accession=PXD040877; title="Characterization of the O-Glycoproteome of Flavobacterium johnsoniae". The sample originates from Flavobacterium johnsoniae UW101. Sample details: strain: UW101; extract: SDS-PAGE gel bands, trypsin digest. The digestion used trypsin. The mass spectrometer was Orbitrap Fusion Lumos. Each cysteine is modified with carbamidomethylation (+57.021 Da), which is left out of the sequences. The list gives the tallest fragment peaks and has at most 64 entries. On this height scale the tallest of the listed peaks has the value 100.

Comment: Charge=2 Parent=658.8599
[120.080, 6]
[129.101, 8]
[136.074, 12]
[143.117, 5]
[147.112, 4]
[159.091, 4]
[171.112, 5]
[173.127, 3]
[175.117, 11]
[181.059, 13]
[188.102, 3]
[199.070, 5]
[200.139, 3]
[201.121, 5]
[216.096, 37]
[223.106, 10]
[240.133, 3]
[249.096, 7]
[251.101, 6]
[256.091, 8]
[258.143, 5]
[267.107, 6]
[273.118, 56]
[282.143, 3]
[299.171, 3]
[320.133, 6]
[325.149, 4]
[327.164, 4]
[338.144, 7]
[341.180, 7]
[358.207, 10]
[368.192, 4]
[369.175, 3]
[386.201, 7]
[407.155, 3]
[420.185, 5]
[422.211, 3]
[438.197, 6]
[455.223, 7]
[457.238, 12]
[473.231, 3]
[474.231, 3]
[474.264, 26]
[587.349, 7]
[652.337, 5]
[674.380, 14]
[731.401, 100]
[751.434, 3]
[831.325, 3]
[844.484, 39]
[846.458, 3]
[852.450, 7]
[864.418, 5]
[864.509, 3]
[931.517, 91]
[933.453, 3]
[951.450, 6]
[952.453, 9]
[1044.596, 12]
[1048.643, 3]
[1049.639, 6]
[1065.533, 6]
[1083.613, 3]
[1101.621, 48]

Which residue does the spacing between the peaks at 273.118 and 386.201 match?
Spacing 113.083 -> leucine or isoleucine (L/I), residue mass 113.084.

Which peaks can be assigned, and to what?
175.117 [y1 +R], 474.264 [y4 +PTT], 587.349 [y5 +L], 674.380 [y6 +S], 731.401 [y7 +G], 844.484 [y8 +I], 931.517 [y9 +S], 1044.596 [y10 +L], 1101.621 [y11 +G], 216.096 [b2 +SQ], 273.118 [b3 +G], 386.201 [b4 +L], 473.231 [b5 +S], 457.238 [y4-NH3], 1083.613 [y11-H2O], 199.070 [b2-NH3], 256.091 [b3-NH3], 368.192 [b4-H2O], 369.175 [b4-NH3], 455.223 [b5-H2O], 188.102 [a2], 358.207 [a4], 143.117 [internal-GL-CO], 171.112 [internal-GL], 173.127 [internal-LS-CO], 201.121 [internal-LS], 240.133 [internal-GLS-H2O], 258.143 [internal-GLS], 299.171 [internal-QGL]

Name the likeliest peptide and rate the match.
SQGLSIGSLPTTR, 0.99

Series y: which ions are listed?
y1, y4, y5, y6, y7, y8, y9, y10 and y11.